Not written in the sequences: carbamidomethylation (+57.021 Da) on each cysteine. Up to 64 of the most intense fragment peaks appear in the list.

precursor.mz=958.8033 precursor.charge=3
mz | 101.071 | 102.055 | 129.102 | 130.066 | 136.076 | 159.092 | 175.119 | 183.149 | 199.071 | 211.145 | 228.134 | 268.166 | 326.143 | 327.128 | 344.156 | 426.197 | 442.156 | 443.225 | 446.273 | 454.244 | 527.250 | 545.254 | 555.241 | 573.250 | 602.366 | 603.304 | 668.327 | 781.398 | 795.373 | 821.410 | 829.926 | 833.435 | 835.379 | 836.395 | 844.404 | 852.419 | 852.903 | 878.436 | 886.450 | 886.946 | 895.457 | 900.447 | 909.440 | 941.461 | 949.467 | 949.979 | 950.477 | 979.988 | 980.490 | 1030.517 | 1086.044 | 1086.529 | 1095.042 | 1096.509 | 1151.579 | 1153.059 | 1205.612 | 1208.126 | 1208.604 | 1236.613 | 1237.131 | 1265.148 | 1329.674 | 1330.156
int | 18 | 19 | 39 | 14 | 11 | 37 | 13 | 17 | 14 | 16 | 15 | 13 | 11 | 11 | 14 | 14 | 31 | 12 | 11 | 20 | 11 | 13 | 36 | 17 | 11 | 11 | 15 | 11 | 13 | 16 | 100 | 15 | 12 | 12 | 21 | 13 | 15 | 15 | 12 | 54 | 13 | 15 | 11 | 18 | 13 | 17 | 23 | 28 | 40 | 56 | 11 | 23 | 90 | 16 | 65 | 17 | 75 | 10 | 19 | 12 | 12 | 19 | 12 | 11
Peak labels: 175.119 (y1), 446.273 (y4), 602.366 (y6), 833.435 (y8), 1205.612 (y11), 603.304 (y11++), 781.398 (y14++), 829.926 (y15++), 886.946 (y16++), 979.988 (y17++), 1030.517 (y18++), 1095.042 (y19++), 1151.579 (y20++), 1208.126 (y21++), 1236.613 (y22++), 1265.148 (y23++), 1329.674 (y24++), 573.250 (b6), 835.379 (b15++), 821.410 (y15-NH3++), 878.436 (y16-NH3++), 1086.044 (y19-H2O++), 1086.529 (y19-NH3++), 199.071 (b2-H2O), 442.156 (b5-H2O), 555.241 (b6-H2O), 668.327 (b7-H2O), 102.055 (a1), 545.254 (a6), 228.134 (internal GGL), 454.244 (internal PNNK), 101.071 (imm(Q)), 159.092 (imm(W)), 980.490 (y17++ isotope)
Match: ESEGGLIETWNPNNKPFQCAGVALSR
Conf.: 98%
PTMs: only the fixed ones; Formula: C124H192N36O41S; Monoisotopic mass: 2873.3766 Da; Explained intensity: 68%; Bonds covered: 16 of 25; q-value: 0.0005; Specificity: one end was not made by the enzyme

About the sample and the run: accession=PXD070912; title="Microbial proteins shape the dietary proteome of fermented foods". Experimental condition: material: tempeh; extract: SDS lysate, S-Trap tryptic peptides. Proteins were digested with trypsin. Fragmentation: HCD; instrument: Orbitrap Exploris 480.